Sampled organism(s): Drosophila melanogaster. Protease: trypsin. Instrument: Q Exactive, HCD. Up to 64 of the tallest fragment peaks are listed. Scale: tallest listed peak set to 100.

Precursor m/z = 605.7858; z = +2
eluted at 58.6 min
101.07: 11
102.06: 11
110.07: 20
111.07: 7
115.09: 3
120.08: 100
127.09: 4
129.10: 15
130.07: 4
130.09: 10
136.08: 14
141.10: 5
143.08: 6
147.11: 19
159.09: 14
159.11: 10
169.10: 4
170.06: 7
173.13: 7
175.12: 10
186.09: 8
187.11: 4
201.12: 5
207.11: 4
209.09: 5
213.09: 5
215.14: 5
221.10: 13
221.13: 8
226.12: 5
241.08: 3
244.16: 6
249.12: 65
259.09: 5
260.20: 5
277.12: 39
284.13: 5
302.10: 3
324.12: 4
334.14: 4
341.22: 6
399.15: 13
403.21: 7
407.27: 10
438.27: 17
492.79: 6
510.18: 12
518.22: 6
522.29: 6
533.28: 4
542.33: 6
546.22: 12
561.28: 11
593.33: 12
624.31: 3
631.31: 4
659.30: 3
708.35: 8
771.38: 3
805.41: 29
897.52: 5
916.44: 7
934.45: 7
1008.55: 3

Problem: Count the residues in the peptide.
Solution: Residue count: 10.

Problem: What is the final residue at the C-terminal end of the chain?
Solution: K (lysine).

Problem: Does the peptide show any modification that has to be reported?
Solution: No modifications to list.

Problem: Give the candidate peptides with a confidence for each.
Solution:
* FEEPDADFIK	confident

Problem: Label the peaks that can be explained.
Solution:
147.11,y1
260.20,y2
407.27,y3
522.29,y4
593.33,y5
708.35,y6
805.41,y7
403.21,y7(2+)
934.45,y8
277.12,b2
129.10,y1-18
130.09,y1-17
916.44,y8-18
249.12,a2
213.09,int. PD
241.08,int. EE-18
259.09,int. EE
284.13,int. PDA
302.10,int. DAD
334.14,int. ADF
399.15,int. PDAD
546.22,int. PDADF
659.30,int. PDADFI
102.06,imm E
120.08,imm F

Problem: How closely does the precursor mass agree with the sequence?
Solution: m/z (calc) = 605.7850; error = +1.4 ppm.

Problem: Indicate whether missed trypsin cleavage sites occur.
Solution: Missed sites: 0.